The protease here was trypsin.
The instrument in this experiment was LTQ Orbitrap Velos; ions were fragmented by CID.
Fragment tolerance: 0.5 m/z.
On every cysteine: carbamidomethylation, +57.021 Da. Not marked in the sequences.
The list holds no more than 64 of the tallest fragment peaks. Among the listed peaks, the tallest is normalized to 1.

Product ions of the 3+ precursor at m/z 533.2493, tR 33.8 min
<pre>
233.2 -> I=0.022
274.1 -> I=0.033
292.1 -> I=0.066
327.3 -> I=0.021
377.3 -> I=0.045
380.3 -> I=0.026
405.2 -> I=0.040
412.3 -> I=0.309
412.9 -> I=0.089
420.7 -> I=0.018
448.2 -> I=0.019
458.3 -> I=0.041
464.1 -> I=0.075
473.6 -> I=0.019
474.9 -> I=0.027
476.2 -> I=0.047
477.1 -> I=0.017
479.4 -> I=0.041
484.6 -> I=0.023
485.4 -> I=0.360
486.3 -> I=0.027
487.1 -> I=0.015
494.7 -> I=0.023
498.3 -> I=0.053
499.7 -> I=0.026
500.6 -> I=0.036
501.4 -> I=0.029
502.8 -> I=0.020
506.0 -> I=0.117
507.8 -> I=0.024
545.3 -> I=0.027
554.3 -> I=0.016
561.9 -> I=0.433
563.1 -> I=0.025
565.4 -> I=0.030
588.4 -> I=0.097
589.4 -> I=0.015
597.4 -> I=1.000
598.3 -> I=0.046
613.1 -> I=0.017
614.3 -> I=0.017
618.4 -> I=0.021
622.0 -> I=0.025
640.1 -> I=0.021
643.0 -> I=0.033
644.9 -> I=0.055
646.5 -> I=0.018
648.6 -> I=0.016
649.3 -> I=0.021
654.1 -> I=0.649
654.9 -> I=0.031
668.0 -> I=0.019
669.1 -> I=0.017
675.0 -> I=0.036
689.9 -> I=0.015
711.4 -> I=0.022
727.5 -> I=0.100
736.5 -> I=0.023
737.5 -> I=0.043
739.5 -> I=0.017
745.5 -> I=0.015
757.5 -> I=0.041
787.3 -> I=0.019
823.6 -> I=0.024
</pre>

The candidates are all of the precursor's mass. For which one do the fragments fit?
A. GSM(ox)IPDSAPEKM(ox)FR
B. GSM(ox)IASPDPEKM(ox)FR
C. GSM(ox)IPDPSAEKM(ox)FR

Choice B (GSM(ox)IASPDPEKM(ox)FR). b and y ion matches: 9 for A, 11 for B and 6 for C.

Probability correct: 0.99
Peak labels:
274.1: b3-H2O
292.1: b3
405.2: b4
412.3: y6^2
476.2: b5
477.1: b5 iso1
485.4: y12^3
561.9: y9^2
565.4: b11^2
588.4: y10-H2O^2
597.4: y4 or y10^2
654.1: y11^2
727.5: y12^2